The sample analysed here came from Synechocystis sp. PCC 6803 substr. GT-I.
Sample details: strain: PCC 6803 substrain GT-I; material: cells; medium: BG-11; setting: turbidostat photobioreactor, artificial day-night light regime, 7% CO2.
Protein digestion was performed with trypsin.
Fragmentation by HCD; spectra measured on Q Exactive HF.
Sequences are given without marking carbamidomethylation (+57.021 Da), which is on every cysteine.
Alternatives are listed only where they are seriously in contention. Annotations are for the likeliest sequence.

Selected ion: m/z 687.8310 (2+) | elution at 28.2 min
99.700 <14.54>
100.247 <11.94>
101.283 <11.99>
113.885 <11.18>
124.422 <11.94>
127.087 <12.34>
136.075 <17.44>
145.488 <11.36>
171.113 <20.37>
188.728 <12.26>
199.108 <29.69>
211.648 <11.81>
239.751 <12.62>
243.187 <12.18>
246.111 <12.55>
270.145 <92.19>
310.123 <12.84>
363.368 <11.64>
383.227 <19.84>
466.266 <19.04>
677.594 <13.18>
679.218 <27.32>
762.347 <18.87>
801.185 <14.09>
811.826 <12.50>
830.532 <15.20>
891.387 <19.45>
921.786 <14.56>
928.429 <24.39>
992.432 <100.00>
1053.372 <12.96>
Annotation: 762.347 y7, 891.387 y8, 992.432 y9, 199.108 b2, 270.145 b3, 383.227 b4, 466.266 b5-H2O, 171.113 a2
Candidate sequences:
  (+26)-TAAITEM(ox)GPNAEK [0.40]
Neutral mass: 1373.647 Da